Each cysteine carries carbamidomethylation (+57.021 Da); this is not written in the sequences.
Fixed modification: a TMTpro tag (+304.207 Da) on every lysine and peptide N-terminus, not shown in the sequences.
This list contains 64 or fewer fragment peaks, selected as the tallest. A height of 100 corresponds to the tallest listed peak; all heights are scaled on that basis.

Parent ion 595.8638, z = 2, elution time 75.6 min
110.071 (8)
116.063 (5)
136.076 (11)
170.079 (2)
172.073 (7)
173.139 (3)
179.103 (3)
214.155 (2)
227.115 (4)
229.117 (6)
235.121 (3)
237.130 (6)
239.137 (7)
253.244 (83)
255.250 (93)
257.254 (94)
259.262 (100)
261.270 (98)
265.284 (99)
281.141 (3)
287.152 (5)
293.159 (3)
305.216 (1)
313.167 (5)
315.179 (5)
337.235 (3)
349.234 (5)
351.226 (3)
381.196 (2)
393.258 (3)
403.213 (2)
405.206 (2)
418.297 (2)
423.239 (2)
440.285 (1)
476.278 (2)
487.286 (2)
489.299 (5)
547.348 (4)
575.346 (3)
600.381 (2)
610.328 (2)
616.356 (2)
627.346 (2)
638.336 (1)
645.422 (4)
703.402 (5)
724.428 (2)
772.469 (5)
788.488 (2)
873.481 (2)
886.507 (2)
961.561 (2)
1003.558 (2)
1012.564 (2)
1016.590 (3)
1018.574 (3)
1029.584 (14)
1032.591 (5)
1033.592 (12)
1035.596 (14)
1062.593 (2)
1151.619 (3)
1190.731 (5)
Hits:
#1 NGVQLLSR	very likely, 90%
Mods: only the fixed ones; Elemental formula: C45[13C]7H92N14[15N]2O15; Monoisotopic mass: 1189.7104 Da; Intensity explained: 3%; Bond coverage: 5 of 7; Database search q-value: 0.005; Source protein: RNA polymerase-associated protein CTR9 homolog (Ctr9, G3HYL1); Protein positions: 253-260; Organism: Cricetulus griseus
Matched peaks: 772.47 (y7) | 476.28 (b2 +NG) | 575.35 (b3 +V) | 703.40 (b4 +Q) | 1016.59 (b7 +LLS) | 547.35 (a3) | 305.22 (whole tag)

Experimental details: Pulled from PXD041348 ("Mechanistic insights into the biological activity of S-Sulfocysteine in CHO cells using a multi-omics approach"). The biological material was derived from Cricetulus griseus. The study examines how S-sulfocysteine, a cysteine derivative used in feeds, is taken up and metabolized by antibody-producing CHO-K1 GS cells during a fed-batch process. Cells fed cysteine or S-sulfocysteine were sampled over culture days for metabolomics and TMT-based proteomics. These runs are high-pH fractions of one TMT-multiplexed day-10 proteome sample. Experimental condition: run type: fraction series; strain: CHO-K1 GS; material: cells; extract: tryptic peptides, high pH reversed-phase fraction; fraction: fraction 3. Enzyme used for proteolysis: trypsin. Analysis was carried out on timsTOF Pro.